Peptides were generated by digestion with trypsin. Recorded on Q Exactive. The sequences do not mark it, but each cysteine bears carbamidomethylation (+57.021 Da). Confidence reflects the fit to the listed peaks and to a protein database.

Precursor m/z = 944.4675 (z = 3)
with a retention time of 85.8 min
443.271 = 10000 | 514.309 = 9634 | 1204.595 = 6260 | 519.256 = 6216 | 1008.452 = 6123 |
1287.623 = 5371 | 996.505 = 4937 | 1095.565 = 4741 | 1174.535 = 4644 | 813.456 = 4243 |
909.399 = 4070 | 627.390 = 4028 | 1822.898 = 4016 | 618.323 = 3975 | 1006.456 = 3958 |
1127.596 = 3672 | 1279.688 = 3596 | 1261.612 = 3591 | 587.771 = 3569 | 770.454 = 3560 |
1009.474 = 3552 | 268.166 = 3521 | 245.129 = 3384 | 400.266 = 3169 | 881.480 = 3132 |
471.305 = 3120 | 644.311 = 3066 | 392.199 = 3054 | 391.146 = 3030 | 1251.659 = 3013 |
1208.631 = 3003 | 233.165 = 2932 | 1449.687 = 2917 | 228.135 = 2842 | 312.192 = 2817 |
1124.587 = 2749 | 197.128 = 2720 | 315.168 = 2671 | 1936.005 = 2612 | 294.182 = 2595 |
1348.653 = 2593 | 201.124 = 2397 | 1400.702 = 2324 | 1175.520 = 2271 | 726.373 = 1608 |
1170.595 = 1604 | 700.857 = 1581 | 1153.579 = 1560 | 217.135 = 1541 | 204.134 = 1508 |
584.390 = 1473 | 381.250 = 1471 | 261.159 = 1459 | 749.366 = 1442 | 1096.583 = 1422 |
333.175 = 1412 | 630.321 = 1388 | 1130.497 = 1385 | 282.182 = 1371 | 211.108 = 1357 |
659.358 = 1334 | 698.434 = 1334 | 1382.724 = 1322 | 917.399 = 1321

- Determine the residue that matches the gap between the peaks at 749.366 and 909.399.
  Gap 160.033: cysteine (C) with carbamidomethylation, residue mass 160.031.

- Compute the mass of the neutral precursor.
  Neutral mass: 2830.381 Da; formula: (m/z − 1.00728) × 3.

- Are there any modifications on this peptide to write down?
  No, none to report.

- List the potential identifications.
  SKPFFPGLITYMTSGPVVCMVWEGK, probability 0.99

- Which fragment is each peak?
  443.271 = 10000 ? | 514.309 = 9634 ? | 1204.595 = 6260 y10 | 519.256 = 6216 y4 | 1008.452 = 6123 y8 |
1287.623 = 5371 ? | 996.505 = 4937 ? | 1095.565 = 4741 ? | 1174.535 = 4644 ? | 813.456 = 4243 ? |
909.399 = 4070 y7 | 627.390 = 4028 ? | 1822.898 = 4016 ? | 618.323 = 3975 y5 | 1006.456 = 3958 ? |
1127.596 = 3672 ? | 1279.688 = 3596 ? | 1261.612 = 3591 y11 | 587.771 = 3569 ? | 770.454 = 3560 ? |
1009.474 = 3552 ? | 268.166 = 3521 int(PGL) | 245.129 = 3384 ? | 400.266 = 3169 ? | 881.480 = 3132 ? |
471.305 = 3120 ? | 644.311 = 3066 ? | 392.199 = 3054 int(PFF) | 391.146 = 3030 int(VCM) | 1251.659 = 3013 b11 |
1208.631 = 3003 ? | 233.165 = 2932 ? | 1449.687 = 2917 y13 | 228.135 = 2842 ? | 312.192 = 2817 ? |
1124.587 = 2749 ? | 197.128 = 2720 ? | 315.168 = 2671 y3-H2O | 1936.005 = 2612 ? | 294.182 = 2595 ? |
1348.653 = 2593 y12 | 201.124 = 2397 ? | 1400.702 = 2324 ? | 1175.520 = 2271 ? | 726.373 = 1608 ? |
1170.595 = 1604 ? | 700.857 = 1581 ? | 1153.579 = 1560 ? | 217.135 = 1541 ? | 204.134 = 1508 y2 |
584.390 = 1473 ? | 381.250 = 1471 int(PGLI) | 261.159 = 1459 ? | 749.366 = 1442 y6 | 1096.583 = 1422 ? |
333.175 = 1412 y3 | 630.321 = 1388 ? | 1130.497 = 1385 ? | 282.182 = 1371 ? | 211.108 = 1357 ? |
659.358 = 1334 int(PFFPGL) | 698.434 = 1334 ? | 1382.724 = 1322 b12 | 917.399 = 1321 ?
Probably co-isolated: LNTDAAPTILGEDLEALVDYENSKLK (3+, m/z 944.82): 228.135 is b2 | 996.505 is y8 | 1095.565 is y9 | 1279.688 is y11 | 1822.898 is y16